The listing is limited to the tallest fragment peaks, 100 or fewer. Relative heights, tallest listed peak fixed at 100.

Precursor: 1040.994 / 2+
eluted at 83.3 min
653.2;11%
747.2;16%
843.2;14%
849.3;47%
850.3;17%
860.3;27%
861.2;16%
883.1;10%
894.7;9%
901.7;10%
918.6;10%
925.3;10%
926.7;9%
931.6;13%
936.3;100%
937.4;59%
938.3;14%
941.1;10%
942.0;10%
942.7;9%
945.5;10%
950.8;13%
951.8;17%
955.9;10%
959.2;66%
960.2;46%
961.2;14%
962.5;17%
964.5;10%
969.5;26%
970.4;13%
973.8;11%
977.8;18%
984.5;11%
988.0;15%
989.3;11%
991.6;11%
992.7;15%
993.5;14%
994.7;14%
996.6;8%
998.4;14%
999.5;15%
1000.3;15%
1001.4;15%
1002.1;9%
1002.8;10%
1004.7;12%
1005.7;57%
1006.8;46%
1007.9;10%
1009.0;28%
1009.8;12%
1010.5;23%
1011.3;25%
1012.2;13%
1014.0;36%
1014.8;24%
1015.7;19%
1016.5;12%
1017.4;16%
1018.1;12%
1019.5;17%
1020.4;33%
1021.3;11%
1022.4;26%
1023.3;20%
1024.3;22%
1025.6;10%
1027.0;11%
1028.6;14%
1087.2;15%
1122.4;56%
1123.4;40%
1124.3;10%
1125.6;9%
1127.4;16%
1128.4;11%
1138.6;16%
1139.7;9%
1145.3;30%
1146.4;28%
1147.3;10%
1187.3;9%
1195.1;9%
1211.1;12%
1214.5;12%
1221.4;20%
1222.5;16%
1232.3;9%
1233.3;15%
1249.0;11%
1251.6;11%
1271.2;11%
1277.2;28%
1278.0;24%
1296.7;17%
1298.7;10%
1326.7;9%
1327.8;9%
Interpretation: [Carbamidomethyl]-ATC[Carbamidomethyl]LEDLVWSPVAQFC[Carbamidomethyl]K, probability 0.25
Observed mass: 2079.973 Da
Annotation:
y5: 653.2
y7: 849.3
y8: 936.3
y9: 1122.4
y10: 1221.4
b6: 747.2
b7: 860.3
b8: 959.2
b9: 1145.3
b9-H2O: 1127.4
y7 13C: 850.3
b7 13C: 861.2
y8 13C: 937.4
b8 13C: 960.2
y9 13C: 1123.4
b9-H2O 13C: 1128.4
y10 13C: 1222.5

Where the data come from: Digest: trypsin. Fragmentation mode: CID. Fragment tolerance: 0.5 m/z.